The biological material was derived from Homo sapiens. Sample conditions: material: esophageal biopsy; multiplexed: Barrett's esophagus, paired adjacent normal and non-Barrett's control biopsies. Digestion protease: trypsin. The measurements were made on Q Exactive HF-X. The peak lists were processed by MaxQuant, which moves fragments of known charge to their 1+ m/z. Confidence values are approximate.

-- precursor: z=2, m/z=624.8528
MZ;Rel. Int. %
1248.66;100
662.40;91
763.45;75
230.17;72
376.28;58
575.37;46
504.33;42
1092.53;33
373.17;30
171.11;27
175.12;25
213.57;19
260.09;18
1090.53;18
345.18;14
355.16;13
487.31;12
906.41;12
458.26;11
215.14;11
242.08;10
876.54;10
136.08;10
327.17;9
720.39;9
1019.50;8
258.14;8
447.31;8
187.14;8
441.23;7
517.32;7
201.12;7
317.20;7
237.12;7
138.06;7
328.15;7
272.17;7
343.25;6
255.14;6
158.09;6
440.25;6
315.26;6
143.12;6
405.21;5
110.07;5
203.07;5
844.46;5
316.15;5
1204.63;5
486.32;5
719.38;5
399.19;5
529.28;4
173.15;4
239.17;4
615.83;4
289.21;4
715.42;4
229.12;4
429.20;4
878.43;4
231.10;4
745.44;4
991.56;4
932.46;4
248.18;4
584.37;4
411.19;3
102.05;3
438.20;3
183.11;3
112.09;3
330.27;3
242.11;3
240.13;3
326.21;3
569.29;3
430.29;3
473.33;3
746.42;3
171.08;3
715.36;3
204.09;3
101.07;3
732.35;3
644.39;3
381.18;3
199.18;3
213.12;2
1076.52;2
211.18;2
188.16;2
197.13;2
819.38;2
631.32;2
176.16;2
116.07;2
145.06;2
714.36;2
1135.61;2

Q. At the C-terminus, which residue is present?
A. Lysine, i.e. K.

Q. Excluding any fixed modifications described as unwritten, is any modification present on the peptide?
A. Yes, it bears a TMT 6/10/11-plex tag on K10.

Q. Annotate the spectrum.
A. 101.07 (immonium Q) | 143.12 (a2) | 145.06 (int GS) | 171.11 (b2) | 187.14 (int LT-CO) | 197.13 (int LT-H2O) | 201.12 (int DL-CO) | 203.07 (int SD) | 215.14 (int LT) | 229.12 (int DL) | 230.17 (cleaved tag) | 240.13 (b3-H2O) | 242.08 (int GSD-H2O) | 258.14 (b3) | 260.09 (int GSD) | 316.15 (int SDL) | 345.18 (a4) | 355.16 (b4-H2O) | 373.17 (b4) | 376.28 (y1) | 486.32 (y2-H2O) | 487.31 (y2-NH3) | 504.33 (y2) | 569.29 (b6-H2O) | 575.37 (y3) | 644.39 (y4-H2O) | 662.40 (y4) | 745.44 (y5-H2O) | 746.42 (y5-NH3) | 763.45 (y5) | 876.54 (y6) | 991.56 (y7) | 1135.61 (y9)

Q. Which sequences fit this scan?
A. LGSDLTSAQK(+229.16) (almost certain, 99%)

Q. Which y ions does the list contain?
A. y1, y2, y3, y4, y5, y6, y7 and y9.

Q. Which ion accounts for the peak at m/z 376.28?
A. m/z 376.28 is assigned as y1, that is, the last residue (K), charge 1+.

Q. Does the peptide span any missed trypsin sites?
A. Count: 0.